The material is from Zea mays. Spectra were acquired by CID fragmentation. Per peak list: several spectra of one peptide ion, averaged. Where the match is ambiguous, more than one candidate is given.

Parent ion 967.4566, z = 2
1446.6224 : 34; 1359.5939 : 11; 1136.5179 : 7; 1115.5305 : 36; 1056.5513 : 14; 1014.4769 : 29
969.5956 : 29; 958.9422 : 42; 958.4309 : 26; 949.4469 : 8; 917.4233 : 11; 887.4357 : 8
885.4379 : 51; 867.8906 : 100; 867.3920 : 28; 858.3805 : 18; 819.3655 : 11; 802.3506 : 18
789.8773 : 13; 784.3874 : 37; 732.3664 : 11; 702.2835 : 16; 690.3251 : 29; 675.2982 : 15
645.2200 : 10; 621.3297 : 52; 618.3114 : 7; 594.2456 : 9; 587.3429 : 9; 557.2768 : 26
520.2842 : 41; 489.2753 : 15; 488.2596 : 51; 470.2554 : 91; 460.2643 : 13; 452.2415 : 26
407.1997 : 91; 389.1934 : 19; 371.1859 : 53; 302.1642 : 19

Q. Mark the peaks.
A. {"407.1997": "y(3)+ +MTR", "520.2842": "y(4)+ +I", "621.3297": "y(5)+ +T", "784.3874": "y(6)+ +Y", "885.4379": "y(7)+ +T", "1014.4769": "y(8)+ +E", "1115.5305": "y(9)+ +T", "1359.5939": "y(11)+ +DE", "1446.6224": "y(12)+ +S", "867.3920": "y(15)++ +TSV", "302.1642": "b(3)+ +TVT", "389.1934": "b(4)+ +S", "488.2596": "b(5)+ +V", "690.3251": "b(7)+ +SD", "819.3655": "b(8)+ +E", "858.3805": "y(15)-H2O++", "371.1859": "b(4)-H2O+", "470.2554": "b(5)-H2O+", "557.2768": "b(6)-H2O+", "460.2643": "a(5)+", "958.4309": "precursor-H2O++", "958.9422": "precursor-NH3++"}

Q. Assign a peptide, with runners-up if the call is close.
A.
- TVTSVSDETETYTIMTR	0.99

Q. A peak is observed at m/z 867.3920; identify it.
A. The ion observed at m/z 867.3920 is y(15)++. It represents the last 15 residues (TSVSDETETYTIMTR), charge 2+.

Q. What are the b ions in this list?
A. b3, b4, b5, b7 and b8.

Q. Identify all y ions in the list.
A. y3, y4, y5, y6, y7, y8, y9, y11, y12 and y15.